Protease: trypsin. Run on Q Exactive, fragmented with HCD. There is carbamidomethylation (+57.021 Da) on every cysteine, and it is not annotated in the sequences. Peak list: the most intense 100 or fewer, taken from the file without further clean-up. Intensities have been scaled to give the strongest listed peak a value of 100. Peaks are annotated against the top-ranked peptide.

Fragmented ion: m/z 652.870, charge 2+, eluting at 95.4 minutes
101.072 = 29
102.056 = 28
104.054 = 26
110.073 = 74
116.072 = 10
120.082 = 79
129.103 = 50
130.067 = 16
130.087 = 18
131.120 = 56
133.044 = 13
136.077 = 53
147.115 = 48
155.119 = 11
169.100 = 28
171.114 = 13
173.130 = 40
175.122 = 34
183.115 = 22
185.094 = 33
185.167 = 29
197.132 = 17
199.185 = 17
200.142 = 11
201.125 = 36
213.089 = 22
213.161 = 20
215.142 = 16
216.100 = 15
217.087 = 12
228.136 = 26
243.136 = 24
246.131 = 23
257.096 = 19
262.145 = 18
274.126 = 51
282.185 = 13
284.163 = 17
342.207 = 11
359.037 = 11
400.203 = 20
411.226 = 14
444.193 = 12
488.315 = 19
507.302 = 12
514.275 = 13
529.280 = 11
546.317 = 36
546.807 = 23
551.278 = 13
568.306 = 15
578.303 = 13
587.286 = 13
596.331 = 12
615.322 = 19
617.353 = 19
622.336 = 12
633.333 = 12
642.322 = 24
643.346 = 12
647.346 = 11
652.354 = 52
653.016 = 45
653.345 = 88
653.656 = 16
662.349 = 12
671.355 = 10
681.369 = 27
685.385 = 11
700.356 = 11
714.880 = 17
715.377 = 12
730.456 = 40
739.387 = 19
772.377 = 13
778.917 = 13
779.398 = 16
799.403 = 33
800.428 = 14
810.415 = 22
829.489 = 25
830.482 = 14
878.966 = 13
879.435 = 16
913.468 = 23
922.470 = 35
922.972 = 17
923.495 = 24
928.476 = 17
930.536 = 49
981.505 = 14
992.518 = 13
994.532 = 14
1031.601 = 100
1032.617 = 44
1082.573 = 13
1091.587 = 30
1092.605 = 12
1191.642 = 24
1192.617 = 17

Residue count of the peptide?
Length: 11 residues.

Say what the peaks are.
147.12 [y1+ +K] | 262.15 [y2+ +D] | 488.32 [y4+ +LL] | 617.35 [y5+ +E] | 829.49 [y7+ +VL] | 930.54 [y8+ +T] | 1031.60 [y9+ +T] | 1191.64 [y10+ +C] | 596.33 [y10++] | 274.13 [b2+ +IC] | 129.10 [y1-H2O+] | 130.09 [y1-NH3+] | 507.30 [y9-H2O++] | 799.40 [b7-H2O+] | 246.13 [a2+] | 102.06 [imm. E] | 133.04 [imm. C(cam)]

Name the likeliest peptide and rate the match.
ICTTVLELLDK - almost certain

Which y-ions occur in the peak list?
y1, y2, y4, y5, y7, y8, y9 and y10.

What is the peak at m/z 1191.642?
m/z 1191.642: y10+, the last 10 residues (CTTVLELLDK), charge 1+.